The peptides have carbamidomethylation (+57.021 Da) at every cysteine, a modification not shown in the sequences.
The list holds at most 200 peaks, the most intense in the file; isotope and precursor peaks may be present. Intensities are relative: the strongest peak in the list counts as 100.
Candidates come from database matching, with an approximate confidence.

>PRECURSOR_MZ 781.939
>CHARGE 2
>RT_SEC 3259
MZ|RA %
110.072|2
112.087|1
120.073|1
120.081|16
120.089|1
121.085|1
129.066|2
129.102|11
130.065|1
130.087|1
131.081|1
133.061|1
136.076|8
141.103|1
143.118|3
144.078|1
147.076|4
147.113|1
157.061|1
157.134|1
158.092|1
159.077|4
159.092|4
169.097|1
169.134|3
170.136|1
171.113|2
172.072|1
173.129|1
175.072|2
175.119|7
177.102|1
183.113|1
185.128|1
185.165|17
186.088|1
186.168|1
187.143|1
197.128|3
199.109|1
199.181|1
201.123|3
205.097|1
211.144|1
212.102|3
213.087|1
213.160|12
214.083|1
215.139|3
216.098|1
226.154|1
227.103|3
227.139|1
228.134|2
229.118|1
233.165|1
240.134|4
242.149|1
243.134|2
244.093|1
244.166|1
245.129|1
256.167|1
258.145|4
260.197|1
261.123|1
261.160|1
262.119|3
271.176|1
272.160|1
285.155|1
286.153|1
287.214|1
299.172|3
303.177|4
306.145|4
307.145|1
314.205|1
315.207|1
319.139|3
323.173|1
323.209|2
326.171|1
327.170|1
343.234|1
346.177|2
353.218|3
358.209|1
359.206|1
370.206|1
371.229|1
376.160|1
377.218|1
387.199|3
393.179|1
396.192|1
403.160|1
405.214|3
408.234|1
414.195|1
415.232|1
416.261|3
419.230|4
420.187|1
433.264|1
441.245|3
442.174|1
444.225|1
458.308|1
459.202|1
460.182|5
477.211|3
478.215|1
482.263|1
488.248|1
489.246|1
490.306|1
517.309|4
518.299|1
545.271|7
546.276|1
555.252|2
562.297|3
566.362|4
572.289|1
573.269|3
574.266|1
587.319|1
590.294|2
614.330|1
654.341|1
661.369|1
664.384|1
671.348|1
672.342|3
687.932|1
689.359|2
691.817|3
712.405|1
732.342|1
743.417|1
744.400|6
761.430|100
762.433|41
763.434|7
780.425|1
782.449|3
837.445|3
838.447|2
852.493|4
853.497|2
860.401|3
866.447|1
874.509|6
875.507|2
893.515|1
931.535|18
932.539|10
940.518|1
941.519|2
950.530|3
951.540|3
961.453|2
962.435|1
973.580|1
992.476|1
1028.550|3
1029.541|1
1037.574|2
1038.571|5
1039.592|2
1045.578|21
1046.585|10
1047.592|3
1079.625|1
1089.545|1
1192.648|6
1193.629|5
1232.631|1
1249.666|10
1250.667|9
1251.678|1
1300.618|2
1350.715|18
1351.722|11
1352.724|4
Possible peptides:
1. IVTGFNGIPFTIQR, very high
Calculated mass: 1561.8617 Da
Matched intensity: 68%
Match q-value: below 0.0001
Source protein: Serine/threonine-protein phosphatase 4 regulatory subunit 2 (PPP4R2, Q9NY27)
Observed mass: 1561.863 Da
Fragment matches:
immonium R-17	112.087
immonium F	120.081
immonium F isotope	121.085
internal TG-28	131.081
internal GI-28	143.118
internal NG-28	144.078
y1-17	158.092
internal TG	159.077
internal GI	171.113
internal NG	172.072
internal VT-28	173.129
y1	175.119
internal GF-28	177.102
internal VT-18	183.113
a2	185.165
a2 isotope	186.168
internal TI-28	187.143
internal TI-18	197.128
internal VT	201.123
internal GF	205.097
internal IP	211.144
b2	213.160
internal TI	215.139
internal VTG-18	240.134
internal IQ	242.149
internal PF	245.129
internal VTG	258.145
internal FN	262.119
internal NGI	285.155
y2-17	286.153
y2	303.177
internal TGF	306.145
b3	314.205
internal GFN	319.139
a4	343.234
internal PFT	346.177
b4-18	353.218
internal IPF	358.209
b4	371.229
internal GFNG	376.160
internal VTGF	405.214
internal GIPF	415.232
y3	416.261
internal TGFN	420.187
y4	517.309
b5	518.299
internal PFTIQ	587.319
b6-18	614.330
a7	661.369
y5	664.384
b7-18	671.348
b7	689.359
y6-18	743.417
y6-17	744.400
y6	761.430
y6 isotope	762.433
y6 2nd isotope	763.434
y7	874.509
y7 isotope	875.507
y8	931.535
y8 isotope	932.539
b10-18	1028.550
b10-17	1029.541
y9	1045.578
y9 isotope	1046.585
y9 2nd isotope	1047.592
y10	1192.648
y11-17	1232.631
y11	1249.666
y11 isotope	1250.667
y11 2nd isotope	1251.678
y12	1350.715
y12 isotope	1351.722
y12 2nd isotope	1352.724

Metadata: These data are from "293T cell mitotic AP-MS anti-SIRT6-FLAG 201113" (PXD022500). The biological source of the sample is Homo sapiens. Enzymatic digestion was performed using trypsin. Mass spectrometer Q Exactive HF, fragmentation HCD.